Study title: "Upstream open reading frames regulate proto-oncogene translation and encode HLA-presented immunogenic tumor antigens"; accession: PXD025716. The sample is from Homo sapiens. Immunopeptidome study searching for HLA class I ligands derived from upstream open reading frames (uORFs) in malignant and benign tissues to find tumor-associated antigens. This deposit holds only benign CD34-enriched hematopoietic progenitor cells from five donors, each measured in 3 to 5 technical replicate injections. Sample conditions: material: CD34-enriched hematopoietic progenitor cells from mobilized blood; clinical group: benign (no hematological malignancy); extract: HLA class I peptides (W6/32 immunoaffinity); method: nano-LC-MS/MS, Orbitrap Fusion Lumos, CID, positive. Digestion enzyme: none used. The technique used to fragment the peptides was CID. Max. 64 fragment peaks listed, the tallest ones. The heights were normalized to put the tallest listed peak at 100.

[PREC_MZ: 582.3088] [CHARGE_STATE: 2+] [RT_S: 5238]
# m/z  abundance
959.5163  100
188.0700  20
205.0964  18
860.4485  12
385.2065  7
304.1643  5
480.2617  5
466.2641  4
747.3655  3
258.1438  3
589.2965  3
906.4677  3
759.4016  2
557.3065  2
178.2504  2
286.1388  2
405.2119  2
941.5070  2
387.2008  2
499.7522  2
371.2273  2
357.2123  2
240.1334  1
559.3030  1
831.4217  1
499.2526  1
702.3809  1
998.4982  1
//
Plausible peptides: {"KEFGIGDLVW": 0.99}
Modifications: none
Chemical formula: C56H82N12O15
Monoisotopic mass: 1162.6023 Da
Precursor mass error: +0.7 ppm
Bond coverage: 7 of 9
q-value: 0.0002
Protein match: DNA (cytosine-5)-methyltransferase 3B (DNMT3B, Q9UBC3)
Protein positions: 221-230
Observed mass: 1162.603 Da
Stretches of unproven order: K1-E2, G6-D7
Fragment annotation: 205.0964 (y1) | 304.1643 (y2) | 589.2965 (y5) | 702.3809 (y6) | 759.4016 (y7) | 906.4677 (y8) | 258.1438 (b2) | 405.2119 (b3) | 747.3655 (b7) | 860.4485 (b8) | 959.5163 (b9) | 480.2617 (b9^2) | 240.1334 (b2-H2O) | 387.2008 (b3-H2O) | 557.3065 (b5-H2O) | 941.5070 (b9-H2O) | 286.1388 (int. IGD) | 385.2065 (int. GDLV)